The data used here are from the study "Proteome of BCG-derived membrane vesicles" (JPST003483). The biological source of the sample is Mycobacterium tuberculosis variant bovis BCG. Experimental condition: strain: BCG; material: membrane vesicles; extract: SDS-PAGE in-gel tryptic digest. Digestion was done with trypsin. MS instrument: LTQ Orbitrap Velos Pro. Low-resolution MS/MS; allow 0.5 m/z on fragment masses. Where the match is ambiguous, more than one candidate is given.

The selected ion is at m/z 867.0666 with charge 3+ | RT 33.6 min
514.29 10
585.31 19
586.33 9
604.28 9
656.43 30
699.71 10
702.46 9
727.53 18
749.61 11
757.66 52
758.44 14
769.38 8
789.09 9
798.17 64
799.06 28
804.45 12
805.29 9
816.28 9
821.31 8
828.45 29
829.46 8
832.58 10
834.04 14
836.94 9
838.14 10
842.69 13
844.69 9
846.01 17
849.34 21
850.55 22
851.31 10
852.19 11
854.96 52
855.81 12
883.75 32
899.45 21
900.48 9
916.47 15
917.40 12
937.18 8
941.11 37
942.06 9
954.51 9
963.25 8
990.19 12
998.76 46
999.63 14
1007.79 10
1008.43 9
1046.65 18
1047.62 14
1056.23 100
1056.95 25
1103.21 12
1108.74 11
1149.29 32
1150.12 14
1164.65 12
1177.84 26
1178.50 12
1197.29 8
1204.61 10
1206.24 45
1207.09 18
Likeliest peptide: STGGWDDDGNPVH[Carbamidomethyl]GTFATAAAELPR - likely, 70%
Precursor neutral mass: 2598.178 Da
Fragment matches:
1056.23,y20²⁺
798.17,y15²⁺
854.96,y16²⁺
998.76,y19²⁺
1206.24,y23²⁺
941.11,y18²⁺
883.75,y17²⁺
1149.29,y21²⁺
656.43,y6
828.45,y8
1177.84,y22²⁺
899.45,y9
585.31,y5
727.53,y7
1046.65,y10
1047.62,y10+i
1164.65,b23²⁺
749.61,y14²⁺
514.29,y4
1204.61,y12
900.48,y9+i
586.33,y5+i
816.28,b8-H2O
604.28,b6
937.18,b18²⁺
829.46,y8+i